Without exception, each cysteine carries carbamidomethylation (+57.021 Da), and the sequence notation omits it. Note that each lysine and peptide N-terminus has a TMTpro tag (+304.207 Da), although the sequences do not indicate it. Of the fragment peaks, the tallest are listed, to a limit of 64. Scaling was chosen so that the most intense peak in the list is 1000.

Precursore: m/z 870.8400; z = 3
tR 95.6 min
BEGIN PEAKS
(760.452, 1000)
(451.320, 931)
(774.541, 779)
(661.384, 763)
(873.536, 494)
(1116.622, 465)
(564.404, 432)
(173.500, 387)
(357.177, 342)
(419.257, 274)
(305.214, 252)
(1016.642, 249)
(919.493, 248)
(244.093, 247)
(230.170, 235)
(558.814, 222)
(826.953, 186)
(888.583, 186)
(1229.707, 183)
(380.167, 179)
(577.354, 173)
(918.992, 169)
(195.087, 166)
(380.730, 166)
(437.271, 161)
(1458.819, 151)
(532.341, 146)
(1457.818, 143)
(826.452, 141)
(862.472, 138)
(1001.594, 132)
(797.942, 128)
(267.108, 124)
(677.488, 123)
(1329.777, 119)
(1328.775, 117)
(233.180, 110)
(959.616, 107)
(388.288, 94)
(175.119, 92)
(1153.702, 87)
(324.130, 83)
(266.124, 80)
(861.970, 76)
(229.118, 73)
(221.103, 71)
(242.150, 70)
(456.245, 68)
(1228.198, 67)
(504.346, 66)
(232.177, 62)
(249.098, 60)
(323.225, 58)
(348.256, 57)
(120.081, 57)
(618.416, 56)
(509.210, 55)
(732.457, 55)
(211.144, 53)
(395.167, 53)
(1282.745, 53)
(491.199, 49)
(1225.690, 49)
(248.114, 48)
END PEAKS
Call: NLEVIQDLVEHGANPLLK [confident, 99%]
Modifications: only the fixed ones; Elemental formula: C105[13C]14H198N26[15N]4O34; Mass error: -2.1 ppm; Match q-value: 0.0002; Protein: Ankyrin repeat domain-containing protein 16 (Ankrd16, Q499M5); Protein positions: 125-142; Taxon: Rattus norvegicus; Residues the ladder does not order: none
Peak annotations: 195.09 int. HG; 211.14 int. PL; 229.12 int. EV; 242.15 int. IQ; 244.09 int. QD; 249.10 int. EH-18; 266.12 int. HGA; 267.11 int. EH; 305.21 tag ion; 324.13 int. EHG; 357.18 int. IQD; 380.17 int. HGAN; 395.17 int. EHGA; 419.26 b1; 451.32 y1; 456.25 int. VIQD; 504.35 a2; 532.34 b2; 564.40 y2; 577.35 y8^2; 661.38 b3; 677.49 y3; 732.46 a4; 760.45 b4; 774.54 y4; 797.94 b11^2; 826.45 b12^2; 826.95 b12^2 M+1; 861.97 b13^2; 862.47 b13^2 M+1; 873.54 b5; 888.58 y5; 918.99 b14^2; 919.49 b14^2 M+1; 959.62 y6; 1001.59 b6; 1016.64 y7; 1116.62 b7; 1153.70 y8; 1229.71 b8; 1282.75 y9; 1328.78 b9; 1329.78 b9 M+1; 1457.82 b10; 1458.82 b10 M+1

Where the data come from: The sample under study is from Rattus norvegicus. Sample details: material: whole brain. Proteolytic enzyme: trypsin. For these measurements the instrument was Orbitrap Fusion and fragmentation was done by HCD.